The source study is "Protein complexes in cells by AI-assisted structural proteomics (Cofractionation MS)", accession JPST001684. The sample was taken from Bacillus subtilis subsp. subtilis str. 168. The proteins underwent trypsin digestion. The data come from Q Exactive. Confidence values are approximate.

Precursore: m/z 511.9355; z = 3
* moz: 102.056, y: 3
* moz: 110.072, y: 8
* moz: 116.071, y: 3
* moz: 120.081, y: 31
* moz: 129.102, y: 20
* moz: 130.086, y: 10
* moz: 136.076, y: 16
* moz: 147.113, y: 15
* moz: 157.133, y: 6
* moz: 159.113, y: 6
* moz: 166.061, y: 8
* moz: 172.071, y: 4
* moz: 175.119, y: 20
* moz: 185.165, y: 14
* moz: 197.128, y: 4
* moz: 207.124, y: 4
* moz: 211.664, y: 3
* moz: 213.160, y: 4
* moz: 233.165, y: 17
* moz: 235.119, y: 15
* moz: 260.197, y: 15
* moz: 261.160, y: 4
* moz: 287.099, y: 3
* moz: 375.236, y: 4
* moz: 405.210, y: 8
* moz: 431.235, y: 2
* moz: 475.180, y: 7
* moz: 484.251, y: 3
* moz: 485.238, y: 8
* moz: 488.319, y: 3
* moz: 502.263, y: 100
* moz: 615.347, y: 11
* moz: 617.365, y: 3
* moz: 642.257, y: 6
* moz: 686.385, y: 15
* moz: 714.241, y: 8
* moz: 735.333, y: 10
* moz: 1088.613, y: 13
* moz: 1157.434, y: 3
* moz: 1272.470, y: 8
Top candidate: FISTNGDIAIPTER
Chance of being right: 0.99
Modified residues: none
Elemental formula: C67H108N18O23
Explained intensity: 53%
Backbone bonds with an ion: 7 of 13
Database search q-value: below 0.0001
Protein: 5'-nucleotidase YutF (yutF, O32125)
Taxon: Bacillus subtilis
Precursor neutral mass: 1532.785 Da
Residues whose order the peaks leave open: F1-I2, S3-D7, T12-E13
Assignments:
502.263	y4
120.081	imm(F)
175.119	y1
233.165	a2
686.385	y6
615.347	y5
735.333	b7
405.210	y3
485.238	y4-NH3
172.071	internal-NG
261.160	b2
102.056	imm(E)
484.251	y4-H2O
287.099	internal-NGD